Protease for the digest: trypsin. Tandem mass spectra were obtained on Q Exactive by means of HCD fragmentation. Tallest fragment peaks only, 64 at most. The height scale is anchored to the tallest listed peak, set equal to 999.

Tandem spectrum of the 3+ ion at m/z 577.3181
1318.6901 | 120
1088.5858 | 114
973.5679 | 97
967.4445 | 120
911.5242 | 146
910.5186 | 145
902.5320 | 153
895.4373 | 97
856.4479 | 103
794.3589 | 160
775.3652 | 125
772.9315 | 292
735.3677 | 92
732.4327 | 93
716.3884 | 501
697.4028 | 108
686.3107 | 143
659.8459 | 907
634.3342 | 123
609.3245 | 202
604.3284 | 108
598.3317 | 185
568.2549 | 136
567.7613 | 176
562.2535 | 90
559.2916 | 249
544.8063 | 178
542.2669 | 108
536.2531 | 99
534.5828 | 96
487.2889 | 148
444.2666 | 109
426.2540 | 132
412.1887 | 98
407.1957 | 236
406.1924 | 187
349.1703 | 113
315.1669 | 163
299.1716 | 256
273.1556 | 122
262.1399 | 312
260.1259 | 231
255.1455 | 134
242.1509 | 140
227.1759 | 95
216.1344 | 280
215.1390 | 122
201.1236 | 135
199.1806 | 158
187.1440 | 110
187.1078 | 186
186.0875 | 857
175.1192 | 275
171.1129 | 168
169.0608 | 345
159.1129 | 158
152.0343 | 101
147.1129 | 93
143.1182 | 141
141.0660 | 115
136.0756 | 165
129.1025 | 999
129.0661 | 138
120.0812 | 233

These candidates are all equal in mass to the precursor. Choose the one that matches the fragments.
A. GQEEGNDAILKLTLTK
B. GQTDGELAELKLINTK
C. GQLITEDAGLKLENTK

Selected: C, GQLITEDAGLKLENTK. Matched b and y ions per candidate: 3 for A, 3 for B and 15 for C.

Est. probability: 0.99
Peak annotations:
129.1025	y_1-H2O
147.1129	y_1
169.0608	b_2-NH3
186.0875	b_2
242.1509	int AGL
299.1716	b_3
487.2889	y_9^2
544.8063	y_10^2
604.3284	y_5
609.3245	y_11^2
659.8459	y_12^2
716.3884	y_13^2
732.4327	y_6
772.9315	y_14^2
902.5320	y_8
973.5679	y_9
1088.5858	y_10
1318.6901	y_12